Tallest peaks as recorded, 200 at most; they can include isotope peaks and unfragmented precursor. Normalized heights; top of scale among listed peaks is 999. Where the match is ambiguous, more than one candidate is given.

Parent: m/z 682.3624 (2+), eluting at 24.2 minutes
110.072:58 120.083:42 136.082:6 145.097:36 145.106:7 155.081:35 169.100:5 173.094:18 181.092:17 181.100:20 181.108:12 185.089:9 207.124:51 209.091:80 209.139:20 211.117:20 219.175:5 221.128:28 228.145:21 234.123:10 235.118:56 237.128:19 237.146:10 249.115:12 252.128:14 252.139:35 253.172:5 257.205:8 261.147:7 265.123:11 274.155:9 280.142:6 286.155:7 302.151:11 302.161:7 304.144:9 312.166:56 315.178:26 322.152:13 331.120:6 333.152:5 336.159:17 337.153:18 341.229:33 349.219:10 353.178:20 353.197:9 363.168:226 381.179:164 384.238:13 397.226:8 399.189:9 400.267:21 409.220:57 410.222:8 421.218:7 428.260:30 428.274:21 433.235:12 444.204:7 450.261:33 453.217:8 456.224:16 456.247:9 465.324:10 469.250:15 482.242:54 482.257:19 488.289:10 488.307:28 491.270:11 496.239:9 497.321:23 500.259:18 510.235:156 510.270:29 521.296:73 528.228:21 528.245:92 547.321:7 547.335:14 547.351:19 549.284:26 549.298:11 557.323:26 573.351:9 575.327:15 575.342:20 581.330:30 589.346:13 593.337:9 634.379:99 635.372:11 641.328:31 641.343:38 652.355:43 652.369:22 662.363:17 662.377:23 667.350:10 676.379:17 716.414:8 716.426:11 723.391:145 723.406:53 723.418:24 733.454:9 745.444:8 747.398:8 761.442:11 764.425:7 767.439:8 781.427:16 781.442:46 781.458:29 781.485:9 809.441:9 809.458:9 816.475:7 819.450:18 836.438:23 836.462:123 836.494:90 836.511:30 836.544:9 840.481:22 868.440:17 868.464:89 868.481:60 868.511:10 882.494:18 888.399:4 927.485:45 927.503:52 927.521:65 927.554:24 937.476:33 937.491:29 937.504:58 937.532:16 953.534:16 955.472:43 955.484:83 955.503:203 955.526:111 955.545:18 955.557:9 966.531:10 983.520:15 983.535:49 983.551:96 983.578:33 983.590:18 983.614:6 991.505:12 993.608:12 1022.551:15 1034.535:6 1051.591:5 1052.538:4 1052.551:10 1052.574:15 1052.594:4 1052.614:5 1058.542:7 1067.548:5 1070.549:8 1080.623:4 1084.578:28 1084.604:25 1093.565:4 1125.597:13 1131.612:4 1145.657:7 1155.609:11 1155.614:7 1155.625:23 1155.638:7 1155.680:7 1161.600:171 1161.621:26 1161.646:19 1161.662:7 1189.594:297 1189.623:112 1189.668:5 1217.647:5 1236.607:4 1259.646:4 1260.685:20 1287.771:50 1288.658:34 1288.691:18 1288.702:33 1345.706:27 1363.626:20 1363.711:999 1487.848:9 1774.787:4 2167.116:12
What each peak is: 312.166 is y3; 409.220 is y4; 496.239 is y5; 652.355 is y6; 723.391 is y7; 836.462 is y8; 983.535 is y9; 1084.578 is y10; 1155.625 is y11; 209.091 is b2; 381.179 is b4; 528.245 is b5; 641.328 is b6; 868.464 is b8; 955.503 is b9; 1052.551 is b10; 1189.623 is b11; 1288.691 is b12; 353.197 is y7-H2O²⁺; 819.450 is y8-NH3; 966.531 is y9-NH3; 1067.548 is y10-NH3; 363.168 is b4-H2O; 510.235 is b5-H2O; 937.491 is b9-H2O; 469.250 is b9-H2O²⁺; 1034.535 is b10-H2O; 181.100 is a2; 252.139 is a3; 353.178 is a4; 840.481 is a8; 927.503 is a9; 1161.621 is a11; 1260.685 is a12; 1363.711 is parent; 304.144 is internal-SPH-H2O; 315.178 is internal-ARS; 322.152 is internal-SPH; 341.229 is internal-LAR; 421.218 is internal-SPHV; 428.260 is internal-LARS; 110.072 is imm(H); 120.083 is imm(F); 410.222 is y4 iso1
Top hit: [Gln->pyro-Glu]-QPATFLARSPHVG (confidence 99%)
Mods: cyclisation to pyroglutamate on the N-terminus | Calculated monoisotopic mass: 1362.7044 Da | Precursor error: +4.3 ppm | Explained intensity: 48% | Bonds covered: 11 of 12 | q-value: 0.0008 | Species: Homo sapiens | Measured neutral mass: 1362.710 Da | Residues the ladder does not order: Q1-P2

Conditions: Derived from Homo sapiens. No protease was added before measurement. MS instrument: TripleTOF 5600.